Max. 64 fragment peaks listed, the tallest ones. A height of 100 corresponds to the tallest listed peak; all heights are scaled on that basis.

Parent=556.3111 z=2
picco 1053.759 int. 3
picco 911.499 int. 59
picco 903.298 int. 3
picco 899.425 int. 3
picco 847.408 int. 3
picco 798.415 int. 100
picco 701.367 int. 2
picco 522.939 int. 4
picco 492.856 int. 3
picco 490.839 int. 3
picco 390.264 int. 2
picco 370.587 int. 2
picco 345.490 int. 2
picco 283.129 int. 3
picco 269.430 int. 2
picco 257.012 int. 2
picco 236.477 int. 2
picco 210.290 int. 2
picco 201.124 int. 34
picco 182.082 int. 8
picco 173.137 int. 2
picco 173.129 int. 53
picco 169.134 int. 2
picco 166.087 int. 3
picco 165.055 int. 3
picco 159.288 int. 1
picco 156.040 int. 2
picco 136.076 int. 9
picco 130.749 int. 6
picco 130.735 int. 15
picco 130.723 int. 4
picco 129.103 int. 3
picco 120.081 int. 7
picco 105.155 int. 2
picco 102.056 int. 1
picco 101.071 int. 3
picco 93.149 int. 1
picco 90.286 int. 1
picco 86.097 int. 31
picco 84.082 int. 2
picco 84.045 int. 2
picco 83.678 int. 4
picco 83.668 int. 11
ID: TVIPRVYTY (0.99)
PTMs: none; Chemical formula: C53H82N12O14; Calculated monoisotopic mass: 1110.6073 Da; Intensity explained: 73%; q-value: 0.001; Source protein: Putative divalent cation/proton antiporter TMEM165 (TMEM165, Q9HC07); Location: 152-160; Organism: Homo sapiens; Observed mass: 1110.608 Da; Order not shown by the fragments: T1-V2, R5-Y7
Assigned peaks: y6 (798.42), y7 (911.50), a2 (173.13), b2 (201.12), immonium L/I (86.10), immonium Y (136.08), y1 (182.08), y2 (283.13), y5 (701.37)

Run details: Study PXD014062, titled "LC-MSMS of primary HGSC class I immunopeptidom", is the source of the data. Derived from Homo sapiens. The sample: material: ovarian tumor tissue; clinical group: high-grade serous ovarian carcinoma; extract: MHC class I immunoprecipitated peptides (W6/32). The peptides went into the measurement without being digested by a protease. Instrument | Q Exactive HF.